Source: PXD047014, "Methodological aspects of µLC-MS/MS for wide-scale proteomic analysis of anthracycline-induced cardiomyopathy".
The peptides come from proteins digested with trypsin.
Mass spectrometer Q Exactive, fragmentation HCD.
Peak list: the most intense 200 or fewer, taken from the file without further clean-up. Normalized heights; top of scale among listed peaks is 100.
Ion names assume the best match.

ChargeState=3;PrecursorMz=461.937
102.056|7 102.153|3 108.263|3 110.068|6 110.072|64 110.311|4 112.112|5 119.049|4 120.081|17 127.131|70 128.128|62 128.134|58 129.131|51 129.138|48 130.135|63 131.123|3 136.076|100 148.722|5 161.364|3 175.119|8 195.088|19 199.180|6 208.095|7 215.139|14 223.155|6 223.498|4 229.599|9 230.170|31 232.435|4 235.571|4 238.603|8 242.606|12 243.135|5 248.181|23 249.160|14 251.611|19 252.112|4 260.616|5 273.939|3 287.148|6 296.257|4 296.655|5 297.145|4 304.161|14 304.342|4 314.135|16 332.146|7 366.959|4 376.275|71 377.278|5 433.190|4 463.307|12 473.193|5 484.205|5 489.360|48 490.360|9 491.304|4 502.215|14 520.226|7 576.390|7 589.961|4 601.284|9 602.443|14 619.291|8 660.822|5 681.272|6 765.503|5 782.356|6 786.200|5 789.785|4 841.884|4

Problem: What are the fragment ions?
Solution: 376.275 y1+ +K(tmt), 489.360 y2+ +I, 602.443 y3+ +L, 765.503 y4+ +Y, 195.088 b2+ +HG, 332.146 b3+ +H, 433.190 b4+ +T, 520.226 b5+ +S, 260.616 b5++, 619.291 b6+ +V, 782.356 b7+ +Y, 314.135 b3-H2O+, 208.095 b4-H2O++, 502.215 b5-H2O+, 251.611 b5-H2O++, 601.284 b6-H2O+, 110.072 imm. H, 136.076 imm. Y, 230.170 intact tag, 127.131 tag reporter, 128.128 tag reporter, 128.134 tag reporter, 129.131 tag reporter, 129.138 tag reporter, 130.135 tag reporter, 252.112 b5-H2O++ M+1, 377.278 y1+ M+1, 490.360 y2+ M+1

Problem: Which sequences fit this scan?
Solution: HGHTSVYLIK(tmt), probability 0.99

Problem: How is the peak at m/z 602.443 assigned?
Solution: Identity of m/z 602.443: y3+ - the last 3 residues (LIK), charge 1+.

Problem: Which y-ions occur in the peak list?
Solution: y1, y2, y3 and y4.

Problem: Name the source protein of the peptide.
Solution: Hemopexin (HPX, P20058), residues 105 to 114; it is shared, with other genes numbering 1.

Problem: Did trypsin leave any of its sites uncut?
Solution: The peptide contains none.